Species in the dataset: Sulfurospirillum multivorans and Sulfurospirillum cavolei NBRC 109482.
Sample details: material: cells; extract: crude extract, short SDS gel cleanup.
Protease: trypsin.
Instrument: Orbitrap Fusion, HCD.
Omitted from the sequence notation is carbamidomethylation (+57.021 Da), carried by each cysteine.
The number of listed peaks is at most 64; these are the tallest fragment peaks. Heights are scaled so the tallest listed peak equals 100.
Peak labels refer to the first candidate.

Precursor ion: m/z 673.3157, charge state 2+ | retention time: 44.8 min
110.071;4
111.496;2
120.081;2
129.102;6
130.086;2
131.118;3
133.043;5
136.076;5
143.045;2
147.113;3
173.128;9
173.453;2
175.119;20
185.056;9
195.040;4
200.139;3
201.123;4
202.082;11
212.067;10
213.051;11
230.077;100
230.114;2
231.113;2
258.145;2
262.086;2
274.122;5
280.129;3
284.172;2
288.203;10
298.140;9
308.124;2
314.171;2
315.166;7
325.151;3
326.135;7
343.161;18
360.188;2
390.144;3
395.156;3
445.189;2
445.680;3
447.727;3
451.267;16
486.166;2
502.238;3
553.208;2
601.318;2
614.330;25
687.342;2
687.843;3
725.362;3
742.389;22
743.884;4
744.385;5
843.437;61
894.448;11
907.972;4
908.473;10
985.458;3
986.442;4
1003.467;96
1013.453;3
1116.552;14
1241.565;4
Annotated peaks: 175.119 y1 +R, 288.203 y2 +I, 451.267 y3 +Y, 614.330 y4 +Y, 742.389 y5 +Q, 843.437 y6 +T, 1003.467 y7 +C, 502.238 y7²⁺, 1116.552 y8 +I, 230.077 b2 +DN, 343.161 b3 +I, 725.362 y5-NH3, 985.458 y7-H2O, 986.442 y7-NH3, 212.067 b2-H2O, 213.051 b2-NH3, 325.151 b3-H2O, 326.135 b3-NH3, 486.166 b4-NH3, 202.082 a2, 315.166 a3, 230.114 int. TQ, 262.086 int. CT, 274.122 int. IC, 390.144 int. CTQ, 553.208 int. CTQY, 133.043 imm(C(cam)), 136.076 imm(Y)
Top candidate: DNICTQYYIR
Estimated confidence: 0.99
Precursor mass error: +2.7 ppm
Source protein: Homoserine dehydrogenase (hom, A0AA86AKZ4)
Protein's organism: Sulfurospirillum multivorans
Order not fixed by the main ion series: D1-N2